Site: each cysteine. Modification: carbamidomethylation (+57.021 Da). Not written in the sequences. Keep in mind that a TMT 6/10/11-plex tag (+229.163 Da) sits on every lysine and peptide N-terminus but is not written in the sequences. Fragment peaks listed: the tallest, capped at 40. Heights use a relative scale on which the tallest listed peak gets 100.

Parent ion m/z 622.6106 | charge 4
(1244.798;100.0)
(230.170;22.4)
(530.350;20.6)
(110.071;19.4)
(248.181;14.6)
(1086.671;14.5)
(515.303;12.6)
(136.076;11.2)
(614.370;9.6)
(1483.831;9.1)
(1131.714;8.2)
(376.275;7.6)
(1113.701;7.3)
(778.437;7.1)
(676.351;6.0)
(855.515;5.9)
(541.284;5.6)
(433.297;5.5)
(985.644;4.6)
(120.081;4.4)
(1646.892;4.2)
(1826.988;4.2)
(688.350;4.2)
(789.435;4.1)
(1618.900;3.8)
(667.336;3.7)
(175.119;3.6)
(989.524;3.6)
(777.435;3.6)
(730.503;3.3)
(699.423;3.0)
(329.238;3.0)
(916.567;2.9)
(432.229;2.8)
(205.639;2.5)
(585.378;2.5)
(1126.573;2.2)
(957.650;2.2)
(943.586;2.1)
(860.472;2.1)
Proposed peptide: DSPFLAEHKYPTLPGK
Confidence: very high, 99%
Mods: only the fixed ones | Elemental formula: C108[13C]12H186N23[15N]3O30 | Backbone bonds with an ion: 10 of 15 | Species: Homo sapiens | Neutral mass: 2486.413 Da | Order not shown by the fragments: D1-S2, P3-F4, E7-H8, P11-L13
Peak annotations: 376.275 [y1] | 433.297 [y2] | 530.350 [y3] | 432.229 [b2] | 676.351 [b4] | 789.435 [b5] | 860.472 [b6] | 1126.573 [b8] | 1483.831 [b9] | 1646.892 [b10] | 1826.988 [b12-H2O] | 1618.900 [a10] | 110.071 [immonium H] | 120.081 [immonium F] | 136.076 [immonium Y] | 230.170 [intact tag]

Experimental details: This one is from Homo sapiens. Recorded for this sample: material: esophageal biopsy; multiplexed: Barrett's esophagus, paired adjacent normal and non-Barrett's control biopsies. The peptides result from digestion with trypsin. Note that the instrument was Q Exactive HF-X. Charge deconvolution was applied to those fragments whose charge was readable.